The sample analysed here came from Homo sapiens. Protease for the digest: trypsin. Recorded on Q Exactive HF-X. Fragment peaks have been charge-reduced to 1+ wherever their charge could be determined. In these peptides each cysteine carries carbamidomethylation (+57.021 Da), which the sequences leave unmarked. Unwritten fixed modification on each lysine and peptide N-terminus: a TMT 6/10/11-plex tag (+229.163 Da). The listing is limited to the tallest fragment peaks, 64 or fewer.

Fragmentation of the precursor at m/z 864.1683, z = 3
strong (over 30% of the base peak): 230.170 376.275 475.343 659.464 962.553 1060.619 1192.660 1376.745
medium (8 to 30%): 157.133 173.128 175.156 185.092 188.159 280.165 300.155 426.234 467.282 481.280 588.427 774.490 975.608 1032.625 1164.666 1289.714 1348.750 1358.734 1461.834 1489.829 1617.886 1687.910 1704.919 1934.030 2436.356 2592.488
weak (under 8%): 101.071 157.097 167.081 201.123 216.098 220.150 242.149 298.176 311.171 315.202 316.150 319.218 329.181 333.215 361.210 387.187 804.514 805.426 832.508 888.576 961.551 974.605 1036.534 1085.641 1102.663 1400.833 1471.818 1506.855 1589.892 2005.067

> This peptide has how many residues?
A total of 17 residues.

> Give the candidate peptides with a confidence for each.
MNKEVMPSIQSLDALVK (0.99)

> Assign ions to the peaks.
376.275: y1
1060.619: b5
230.170: cleaved tag
475.343: y2
659.464: y4
1032.625: a5
774.490: y5
588.427: y3
481.280: b4²⁺
426.234: PSIQ internal
280.165: PSI-H2O internal
300.155: LDA internal
1102.663: y8
361.210: b1
298.176: PSI internal
832.508: b3
316.150: SLD internal
974.605: y7
1085.641: y8-NH3
101.071: Imm-Q
387.187: SLDA internal
804.514: a3
329.181: SIQ internal
333.215: a1
311.171: SIQ-H2O internal
961.551: b4

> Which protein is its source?
Gastrokine-1 (GKN1, Q9NS71), residues 86 to 102.

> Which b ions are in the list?
b1, b3, b4 and b5.